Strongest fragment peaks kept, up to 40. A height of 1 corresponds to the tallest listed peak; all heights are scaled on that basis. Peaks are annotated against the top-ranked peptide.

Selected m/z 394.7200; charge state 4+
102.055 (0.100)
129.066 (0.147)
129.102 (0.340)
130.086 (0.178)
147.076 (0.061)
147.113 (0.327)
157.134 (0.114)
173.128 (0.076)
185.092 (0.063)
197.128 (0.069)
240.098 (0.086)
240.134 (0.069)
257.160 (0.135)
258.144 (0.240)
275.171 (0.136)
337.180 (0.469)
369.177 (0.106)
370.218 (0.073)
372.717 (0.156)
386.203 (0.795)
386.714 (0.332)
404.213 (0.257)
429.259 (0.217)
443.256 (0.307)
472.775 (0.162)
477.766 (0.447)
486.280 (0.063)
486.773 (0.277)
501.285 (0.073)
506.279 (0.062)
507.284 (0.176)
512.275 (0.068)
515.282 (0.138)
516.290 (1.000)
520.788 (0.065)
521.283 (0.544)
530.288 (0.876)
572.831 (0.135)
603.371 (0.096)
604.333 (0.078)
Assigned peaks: y1 at 147.113, y2 at 275.171, y3 at 404.213, y5 at 604.333, b5++ at 337.180, b6++ at 386.714, b6+++ at 258.144, b7++ at 443.256, b8++ at 486.773, b9++ at 530.288, y1-H2O at 129.102, y1-NH3 at 130.086, y2-H2O at 257.160, y3-H2O at 386.203, b8-H2O++ at 477.766, b9-H2O++ at 521.283, E immonium at 102.055
Interpretation: RSSWRVISSIEQK - near certain, 99%
Elemental formula: C68H114N22O21
Calculated mass: 1574.8529 Da
Explained intensity: 64%
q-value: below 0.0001

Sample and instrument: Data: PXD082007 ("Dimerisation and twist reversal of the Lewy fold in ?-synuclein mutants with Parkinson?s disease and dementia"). Species sampled: Homo sapiens. Conditions of this sample: material: brain; extract: sarkosyl-insoluble fraction; clinical group: Parkinson's disease; method: label-free LC-MS/MS, Q Exactive Plus. Digestion was done with trypsin. Fragmentation technique: HCD.